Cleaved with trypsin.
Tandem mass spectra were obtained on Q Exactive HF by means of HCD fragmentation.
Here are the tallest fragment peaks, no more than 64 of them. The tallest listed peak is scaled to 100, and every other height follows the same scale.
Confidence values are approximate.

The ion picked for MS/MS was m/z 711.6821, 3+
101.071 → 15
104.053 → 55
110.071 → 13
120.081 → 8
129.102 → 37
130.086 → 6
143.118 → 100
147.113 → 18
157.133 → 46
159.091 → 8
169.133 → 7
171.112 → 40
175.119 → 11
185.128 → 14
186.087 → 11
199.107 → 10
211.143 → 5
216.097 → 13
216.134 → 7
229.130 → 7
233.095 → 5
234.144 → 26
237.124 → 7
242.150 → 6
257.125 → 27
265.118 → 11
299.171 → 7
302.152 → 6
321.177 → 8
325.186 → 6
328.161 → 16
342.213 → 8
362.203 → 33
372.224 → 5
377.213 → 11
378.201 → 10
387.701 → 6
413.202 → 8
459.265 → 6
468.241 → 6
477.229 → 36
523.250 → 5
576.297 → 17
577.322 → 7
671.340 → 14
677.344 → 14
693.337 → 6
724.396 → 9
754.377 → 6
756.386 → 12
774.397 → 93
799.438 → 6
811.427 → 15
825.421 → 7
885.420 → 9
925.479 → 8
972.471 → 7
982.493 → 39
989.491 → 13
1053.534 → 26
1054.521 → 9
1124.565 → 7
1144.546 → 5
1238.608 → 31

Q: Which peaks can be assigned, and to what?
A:
147.113,y1
234.144,y2
362.203,y4
477.229,y5
576.297,y6
677.344,y7
774.397,y8
387.701,y8(2+)
989.491,y10
171.112,b2
302.152,b3
825.421,b8
1144.546,b11
129.102,y1-18
130.086,y1-17
216.134,y2-18
756.386,y8-18
143.118,a2
199.107,internal PT
216.097,internal SQ
233.095,internal MT
413.202,internal PTVD
101.071,imm(Q)
104.053,imm(M)
110.071,imm(H)

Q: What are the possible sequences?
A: GLMTTIHAM(ox)TASQPTVDGASK (confidence 99%)

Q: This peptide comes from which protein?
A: Glyceraldehyde-3-phosphate dehydrogenase (GAPDH, T2B2L6), residues 153 to 173 (other genes whose proteins hold it: 8).